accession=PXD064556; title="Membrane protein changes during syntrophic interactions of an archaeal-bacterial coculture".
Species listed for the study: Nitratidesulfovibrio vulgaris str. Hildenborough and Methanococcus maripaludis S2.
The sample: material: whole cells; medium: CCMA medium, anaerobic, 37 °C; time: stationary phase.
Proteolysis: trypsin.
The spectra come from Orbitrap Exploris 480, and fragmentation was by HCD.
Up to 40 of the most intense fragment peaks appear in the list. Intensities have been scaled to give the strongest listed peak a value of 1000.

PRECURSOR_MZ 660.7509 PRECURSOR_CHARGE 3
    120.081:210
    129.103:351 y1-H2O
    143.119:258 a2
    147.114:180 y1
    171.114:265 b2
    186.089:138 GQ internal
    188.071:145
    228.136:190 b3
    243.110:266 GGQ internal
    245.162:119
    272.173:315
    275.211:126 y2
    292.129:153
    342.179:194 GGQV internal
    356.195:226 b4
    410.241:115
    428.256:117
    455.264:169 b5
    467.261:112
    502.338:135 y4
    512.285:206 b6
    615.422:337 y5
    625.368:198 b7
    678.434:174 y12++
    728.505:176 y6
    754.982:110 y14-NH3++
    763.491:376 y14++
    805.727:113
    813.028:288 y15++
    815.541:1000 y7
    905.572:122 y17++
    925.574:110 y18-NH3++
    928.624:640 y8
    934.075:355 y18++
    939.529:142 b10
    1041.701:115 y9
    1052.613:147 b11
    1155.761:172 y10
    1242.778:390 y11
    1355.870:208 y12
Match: IGGQVGIISNLLSILNLKK
Posterior probability: 0.99
Modifications: none | Formula: C90H162N24O25 | Bonds covered: 17 of 18 | Neutral mass: 1979.231 Da